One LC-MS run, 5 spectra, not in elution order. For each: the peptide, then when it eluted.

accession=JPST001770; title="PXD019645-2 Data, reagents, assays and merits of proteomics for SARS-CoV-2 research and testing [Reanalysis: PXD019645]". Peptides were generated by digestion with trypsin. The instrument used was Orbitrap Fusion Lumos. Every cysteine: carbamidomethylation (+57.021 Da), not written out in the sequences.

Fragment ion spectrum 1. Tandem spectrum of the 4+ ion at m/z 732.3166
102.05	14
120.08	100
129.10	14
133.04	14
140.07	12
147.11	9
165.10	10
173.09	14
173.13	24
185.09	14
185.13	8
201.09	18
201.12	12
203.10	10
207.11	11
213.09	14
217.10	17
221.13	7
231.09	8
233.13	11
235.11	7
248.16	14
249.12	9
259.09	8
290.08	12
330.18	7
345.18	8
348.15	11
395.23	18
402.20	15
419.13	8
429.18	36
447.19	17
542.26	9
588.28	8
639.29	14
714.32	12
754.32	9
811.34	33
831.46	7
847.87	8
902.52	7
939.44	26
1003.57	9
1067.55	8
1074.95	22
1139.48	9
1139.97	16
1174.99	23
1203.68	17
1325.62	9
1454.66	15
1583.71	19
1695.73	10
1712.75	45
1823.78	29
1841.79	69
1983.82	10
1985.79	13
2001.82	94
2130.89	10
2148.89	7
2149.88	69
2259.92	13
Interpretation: ETFSLAEFCEEEEEEKKGDEDFTK (prob. 99%)
Marked peaks:
102.05	14 [a1]
120.08	100 [F immonium]
129.10	14 [y1-H2O]
133.04	14 [C(cam) immonium]
140.07	12 [?]
147.11	9 [y1]
165.10	10 [?]
173.09	14 [int. AE-CO]
173.13	24 [int. SL-CO]
185.09	14 [?]
185.13	8 [int. LA]
201.09	18 [int. AE]
201.12	12 [int. SL]
203.10	10 [a2]
207.11	11 [int. FS-CO]
213.09	14 [b2-H2O]
217.10	17 [int. FS-H2O]
221.13	7 [int. TF-CO]
231.09	8 [?]
233.13	11 [?]
235.11	7 [int. FS]
248.16	14 [y2]
249.12	9 [int. TF]
259.09	8 [int. EE]
290.08	12 [int. CE]
330.18	7 [?]
345.18	8 [?]
348.15	11 [int. AEF]
395.23	18 [y3]
402.20	15 [?]
419.13	8 [?]
429.18	36 [?]
447.19	17 [b4-H2O]
542.26	9 [?]
588.28	8 [?]
639.29	14 [y5]
714.32	12 [?]
754.32	9 [y6]
811.34	33 [y7]
831.46	7 [?]
847.87	8 [y14-H2O++]
902.52	7 [?]
939.44	26 [y8]
1003.57	9 [?]
1067.55	8 [y9]
1074.95	22 [y17++]
1139.48	9 [y18++]
1139.97	16 [?]
1174.99	23 [y19++]
1203.68	17 [?]
1325.62	9 [y11]
1454.66	15 [y12]
1583.71	19 [y13]
1695.73	10 [y14-NH3]
1712.75	45 [y14]
1823.78	29 [y15-H2O]
1841.79	69 [y15]
1983.82	10 [y16-H2O]
1985.79	13 [?]
2001.82	94 [y16]
2130.89	10 [y17-H2O]
2148.89	7 [y17]
2149.88	69 [?]
2259.92	13 [y18-H2O]
Eluted at 11.2 min

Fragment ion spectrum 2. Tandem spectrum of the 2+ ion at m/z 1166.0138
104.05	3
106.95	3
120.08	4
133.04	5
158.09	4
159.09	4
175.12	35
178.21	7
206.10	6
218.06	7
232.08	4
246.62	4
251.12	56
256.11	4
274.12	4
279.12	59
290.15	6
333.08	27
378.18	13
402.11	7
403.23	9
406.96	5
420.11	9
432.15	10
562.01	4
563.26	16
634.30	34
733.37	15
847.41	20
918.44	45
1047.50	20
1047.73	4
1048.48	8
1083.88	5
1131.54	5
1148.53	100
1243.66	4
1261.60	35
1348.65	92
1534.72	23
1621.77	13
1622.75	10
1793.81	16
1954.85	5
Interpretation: MFVCGDSWSITEANVACIDR (prob. 99%)
Marked peaks:
104.05	3 [M immonium]
106.95	3 [?]
120.08	4 [F immonium]
133.04	5 [C(cam) immonium]
158.09	4 [y1-NH3]
159.09	4 [W immonium]
175.12	35 [y1]
178.21	7 [?]
206.10	6 [?]
218.06	7 [int. CG]
232.08	4 [int. AC]
246.62	4 [?]
251.12	56 [a2]
256.11	4 [?]
274.12	4 [int. CI]
279.12	59 [b2]
290.15	6 [y2]
333.08	27 [int. CGD]
378.18	13 [b3]
402.11	7 [?]
403.23	9 [y3]
406.96	5 [?]
420.11	9 [int. CGDS]
432.15	10 [int. VCGD]
562.01	4 [?]
563.26	16 [y4]
634.30	34 [y5]
733.37	15 [y6]
847.41	20 [y7]
918.44	45 [y8]
1047.50	20 [?]
1047.73	4 [?]
1048.48	8 [?]
1083.88	5 [?]
1131.54	5 [?]
1148.53	100 [y10]
1243.66	4 [?]
1261.60	35 [?]
1348.65	92 [y12]
1534.72	23 [y13]
1621.77	13 [y14]
1622.75	10 [?]
1793.81	16 [y16]
1954.85	5 [?]
Eluted at 14.6 min

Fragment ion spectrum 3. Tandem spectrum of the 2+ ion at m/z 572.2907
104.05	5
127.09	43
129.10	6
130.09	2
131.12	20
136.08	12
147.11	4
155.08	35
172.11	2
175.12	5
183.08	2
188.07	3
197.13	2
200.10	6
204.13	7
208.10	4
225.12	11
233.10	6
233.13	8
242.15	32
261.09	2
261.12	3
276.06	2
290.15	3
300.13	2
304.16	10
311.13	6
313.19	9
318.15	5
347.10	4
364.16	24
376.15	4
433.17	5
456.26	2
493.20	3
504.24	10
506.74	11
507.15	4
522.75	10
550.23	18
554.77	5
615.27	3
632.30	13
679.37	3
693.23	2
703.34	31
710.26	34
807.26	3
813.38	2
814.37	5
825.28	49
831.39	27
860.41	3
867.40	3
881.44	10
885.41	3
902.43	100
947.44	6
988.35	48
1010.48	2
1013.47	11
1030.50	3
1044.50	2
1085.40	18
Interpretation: LQAQAQAEER (prob. 99%)
Marked peaks:
104.05	5 [?]
127.09	43 [?]
129.10	6 [?]
130.09	2 [?]
131.12	20 [?]
136.08	12 [?]
147.11	4 [?]
155.08	35 [?]
172.11	2 [?]
175.12	5 [y1]
183.08	2 [?]
188.07	3 [?]
197.13	2 [?]
200.10	6 [?]
204.13	7 [?]
208.10	4 [?]
225.12	11 [b2-NH3]
233.10	6 [?]
233.13	8 [?]
242.15	32 [b2]
261.09	2 [?]
261.12	3 [?]
276.06	2 [?]
290.15	3 [?]
300.13	2 [?]
304.16	10 [y2]
311.13	6 [?]
313.19	9 [b3]
318.15	5 [?]
347.10	4 [?]
364.16	24 [?]
376.15	4 [?]
433.17	5 [?]
456.26	2 [?]
493.20	3 [?]
504.24	10 [y4]
506.74	11 [y9-H2O++]
507.15	4 [?]
522.75	10 [?]
550.23	18 [?]
554.77	5 [?]
615.27	3 [y5-NH3]
632.30	13 [y5]
679.37	3 [?]
693.23	2 [?]
703.34	31 [y6]
710.26	34 [?]
807.26	3 [?]
813.38	2 [y7-H2O]
814.37	5 [y7-NH3]
825.28	49 [?]
831.39	27 [y7]
860.41	3 [?]
867.40	3 [?]
881.44	10 [?]
885.41	3 [y8-NH3]
902.43	100 [y8]
947.44	6 [?]
988.35	48 [?]
1010.48	2 [?]
1013.47	11 [y9-NH3]
1030.50	3 [y9]
1044.50	2 [?]
1085.40	18 [?]
Probable co-eluting peptide: GPYDCGECGK [z=2] - y1 147.11, b2 155.08, y2 204.13, b3 318.15, y3 364.16, y4 493.20, y5 550.23, y6 710.26, y7 825.28, y8 988.35, y9 1085.40
Eluted at 3.8 min

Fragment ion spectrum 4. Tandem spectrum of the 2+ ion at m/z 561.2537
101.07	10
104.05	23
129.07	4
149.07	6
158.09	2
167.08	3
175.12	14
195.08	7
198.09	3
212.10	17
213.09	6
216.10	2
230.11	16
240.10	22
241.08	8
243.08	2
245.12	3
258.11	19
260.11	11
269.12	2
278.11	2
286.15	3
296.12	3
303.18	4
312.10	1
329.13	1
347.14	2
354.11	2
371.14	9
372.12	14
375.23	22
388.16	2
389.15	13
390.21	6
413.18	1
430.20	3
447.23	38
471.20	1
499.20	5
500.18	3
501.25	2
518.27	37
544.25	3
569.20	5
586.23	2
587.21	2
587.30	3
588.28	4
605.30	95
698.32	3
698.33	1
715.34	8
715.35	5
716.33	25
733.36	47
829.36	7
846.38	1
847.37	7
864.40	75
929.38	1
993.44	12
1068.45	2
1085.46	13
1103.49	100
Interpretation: QEMQSAGSQR (prob. 99%)
Marked peaks:
101.07	10 [a1]
104.05	23 [M immonium]
129.07	4 [int. AG]
149.07	6 [?]
158.09	2 [y1-NH3]
167.08	3 [?]
175.12	14 [y1]
195.08	7 [?]
198.09	3 [int. QS-H2O]
212.10	17 [?]
213.09	6 [?]
216.10	2 [int. QS]
230.11	16 [a2]
240.10	22 [b2-H2O]
241.08	8 [b2-NH3]
243.08	2 [?]
245.12	3 [?]
258.11	19 [b2]
260.11	11 [int. MQ]
269.12	2 [?]
278.11	2 [?]
286.15	3 [y2-NH3]
296.12	3 [?]
303.18	4 [y2]
312.10	1 [?]
329.13	1 [int. MQS-H2O]
347.14	2 [int. MQS]
354.11	2 [?]
371.14	9 [b3-H2O]
372.12	14 [b3-NH3]
375.23	22 [?]
388.16	2 [?]
389.15	13 [b3]
390.21	6 [y3]
413.18	1 [?]
430.20	3 [y4-NH3]
447.23	38 [y4]
471.20	1 [?]
499.20	5 [b4-H2O]
500.18	3 [b4-NH3]
501.25	2 [?]
518.27	37 [y5]
544.25	3 [?]
569.20	5 [?]
586.23	2 [b5-H2O]
587.21	2 [b5-NH3]
587.30	3 [?]
588.28	4 [y6-NH3]
605.30	95 [y6]
698.32	3 [?]
698.33	1 [?]
715.34	8 [?]
715.35	5 [y7-H2O]
716.33	25 [y7-NH3]
733.36	47 [y7]
829.36	7 [?]
846.38	1 [y8-H2O]
847.37	7 [y8-NH3]
864.40	75 [y8]
929.38	1 [b9-H2O]
993.44	12 [y9]
1068.45	2 [?]
1085.46	13 [?]
1103.49	100 [?]
Eluted at 2.7 min

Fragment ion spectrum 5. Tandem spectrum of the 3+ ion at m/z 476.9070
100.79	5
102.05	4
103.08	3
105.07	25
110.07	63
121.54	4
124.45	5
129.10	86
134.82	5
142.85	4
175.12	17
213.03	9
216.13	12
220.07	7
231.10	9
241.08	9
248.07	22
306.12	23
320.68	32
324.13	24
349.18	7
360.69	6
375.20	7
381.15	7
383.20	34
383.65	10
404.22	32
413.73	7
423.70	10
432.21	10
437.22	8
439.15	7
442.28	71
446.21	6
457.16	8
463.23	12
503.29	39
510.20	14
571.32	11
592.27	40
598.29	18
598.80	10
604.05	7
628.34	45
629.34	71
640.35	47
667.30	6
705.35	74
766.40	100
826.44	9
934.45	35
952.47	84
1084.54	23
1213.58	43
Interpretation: SKEEESVHVTQR (prob. 99%)
Marked peaks:
100.79	5 [?]
102.05	4 [E immonium]
103.08	3 [?]
105.07	25 [?]
110.07	63 [H immonium]
121.54	4 [?]
124.45	5 [?]
129.10	86 [?]
134.82	5 [?]
142.85	4 [?]
175.12	17 [y1]
213.03	9 [?]
216.13	12 [b2]
220.07	7 [?]
231.10	9 [?]
241.08	9 [?]
248.07	22 [?]
306.12	23 [?]
320.68	32 [y5++]
324.13	24 [?]
349.18	7 [?]
360.69	6 [?]
375.20	7 [?]
381.15	7 [?]
383.20	34 [?]
383.65	10 [?]
404.22	32 [y3]
413.73	7 [y7++]
423.70	10 [?]
432.21	10 [?]
437.22	8 [?]
439.15	7 [?]
442.28	71 [?]
446.21	6 [?]
457.16	8 [?]
463.23	12 [?]
503.29	39 [y4]
510.20	14 [?]
571.32	11 [?]
592.27	40 [?]
598.29	18 [y10-H2O++]
598.80	10 [?]
604.05	7 [?]
628.34	45 [?]
629.34	71 [?]
640.35	47 [y5]
667.30	6 [?]
705.35	74 [?]
766.40	100 [?]
826.44	9 [y7]
934.45	35 [?]
952.47	84 [?]
1084.54	23 [y9]
1213.58	43 [y10]
Eluted at 3.1 min